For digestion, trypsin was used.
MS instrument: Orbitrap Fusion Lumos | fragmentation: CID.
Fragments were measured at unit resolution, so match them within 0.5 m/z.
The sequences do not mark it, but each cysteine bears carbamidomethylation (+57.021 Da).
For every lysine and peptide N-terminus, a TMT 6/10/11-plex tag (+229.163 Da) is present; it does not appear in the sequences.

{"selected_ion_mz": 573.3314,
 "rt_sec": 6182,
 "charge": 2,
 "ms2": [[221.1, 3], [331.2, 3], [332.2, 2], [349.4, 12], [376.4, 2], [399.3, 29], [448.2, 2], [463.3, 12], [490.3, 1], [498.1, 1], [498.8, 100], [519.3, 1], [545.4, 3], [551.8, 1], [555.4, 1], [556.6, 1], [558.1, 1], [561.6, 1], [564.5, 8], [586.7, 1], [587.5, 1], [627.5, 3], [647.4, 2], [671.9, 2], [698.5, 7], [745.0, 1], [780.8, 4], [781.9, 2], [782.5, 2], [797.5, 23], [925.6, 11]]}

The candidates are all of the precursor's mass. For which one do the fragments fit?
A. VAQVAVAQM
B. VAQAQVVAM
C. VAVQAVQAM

The peptide is VAVQAVQAM (C).

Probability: 0.99
Assigned peaks:
221.1: y(2)
627.5: b(4)
698.5: b(5)
797.5: b(6)
925.6: b(7)
331.2: y(3)-H2O
564.5: prec-H2O++